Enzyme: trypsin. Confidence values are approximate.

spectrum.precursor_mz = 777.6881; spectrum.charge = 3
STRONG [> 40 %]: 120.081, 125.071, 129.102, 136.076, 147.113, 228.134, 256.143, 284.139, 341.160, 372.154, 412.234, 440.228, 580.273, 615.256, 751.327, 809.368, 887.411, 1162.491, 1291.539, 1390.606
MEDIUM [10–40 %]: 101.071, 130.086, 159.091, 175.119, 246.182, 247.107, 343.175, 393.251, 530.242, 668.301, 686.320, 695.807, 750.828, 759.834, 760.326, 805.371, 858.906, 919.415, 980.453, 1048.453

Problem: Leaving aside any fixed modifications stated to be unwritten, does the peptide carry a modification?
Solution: Yes, the peptide bears cyclisation to pyroglutamate on the N-terminus and carbamidomethylation on C15.

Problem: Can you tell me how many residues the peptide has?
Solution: 19 amino acid residues.

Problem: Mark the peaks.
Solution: 147.113 = y1, 246.182 = y2, 393.251 = y3, 668.301 = y5, 805.371 = y6, 919.415 = y7, 1048.453 = y8, 1162.491 = y9, 1291.539 = y10, 1390.606 = y11, 695.807 = y11(2+), 759.834 = y12(2+), 809.368 = y13(2+), 858.906 = y14(2+), 887.411 = y15(2+), 980.453 = y16(2+), 686.320 = y17(3+), 372.154 = b3, 615.256 = b5, 129.102 = y1-H2O, 130.086 = y1-NH3, 750.828 = y12-H2O(2+), 751.327 = y12-NH3(2+), 247.107 = a2, 228.134 = internal-VQ, 256.143 = internal-PW-CO, 284.139 = internal-PW, 341.160 = internal-PWG, 343.175 = internal-WGV, 440.228 = internal-PWGV, 101.071 = Imm-Q, 120.081 = Imm-F, 136.076 = Imm-Y, 159.091 = Imm-W

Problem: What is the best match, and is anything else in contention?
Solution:
1. [Gln->pyro-Glu]-QYPWGVVQVENENHC[Carbamidomethyl]DFVK (0.99)